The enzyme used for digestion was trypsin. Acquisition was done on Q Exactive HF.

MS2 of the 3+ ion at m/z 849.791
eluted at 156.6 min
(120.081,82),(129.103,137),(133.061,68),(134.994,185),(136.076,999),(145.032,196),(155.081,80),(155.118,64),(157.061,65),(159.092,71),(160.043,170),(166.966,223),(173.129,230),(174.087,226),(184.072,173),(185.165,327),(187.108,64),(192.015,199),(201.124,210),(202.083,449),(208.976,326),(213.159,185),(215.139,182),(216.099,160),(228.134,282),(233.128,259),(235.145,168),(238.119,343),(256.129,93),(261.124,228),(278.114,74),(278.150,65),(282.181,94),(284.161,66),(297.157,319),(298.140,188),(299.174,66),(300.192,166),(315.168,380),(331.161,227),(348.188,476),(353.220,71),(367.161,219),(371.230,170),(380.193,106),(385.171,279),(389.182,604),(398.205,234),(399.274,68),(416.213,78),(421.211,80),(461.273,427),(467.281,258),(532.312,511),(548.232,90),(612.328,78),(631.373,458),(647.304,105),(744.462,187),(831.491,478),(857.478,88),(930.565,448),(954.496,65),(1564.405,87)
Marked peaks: 129.103 y1-H2O; 136.076 immonium Y; 155.081 PG internal; 173.129 SI-CO internal; 174.087 a2; 184.072 b2-H2O; 185.165 IV-CO internal; 187.108 VS internal; 201.124 SI internal; 202.083 b2; 213.159 IV internal; 215.139 IT internal; 216.099 TN internal; 228.134 NL internal; 238.119 PGT-H2O internal; 256.129 PGT internal; 282.181 VSI-H2O internal; 297.157 b3-H2O; 298.140 b3-NH3; 299.174 ALN internal; 300.192 VSI internal; 315.168 b3; 331.161 y3-NH3; 348.188 y3; 371.230 SIVA internal; 385.171 PGTE internal; 398.205 b4-H2O; 416.213 b4; 461.273 y4; 532.312 y5; 548.232 PGTEY internal; 612.328 b6-H2O; 631.373 y6; 647.304 PGTEYV internal; 744.462 y7; 831.491 y8; 857.478 b8; 930.565 y9; 954.496 b9-NH3
Best match: NSITLTNLNPGTEYVVSIVALNSK, probability 0.90
Molecular formula: C112H187N29O38
Calculated monoisotopic mass: 2546.3592 Da
Matched intensity: 71%
Backbone bonds with an ion: 11 of 23
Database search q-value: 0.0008
Observed mass: 2546.351 Da
Residues whose order the peaks leave open: N1-S2, L5-L8, N9-V15, N22-K24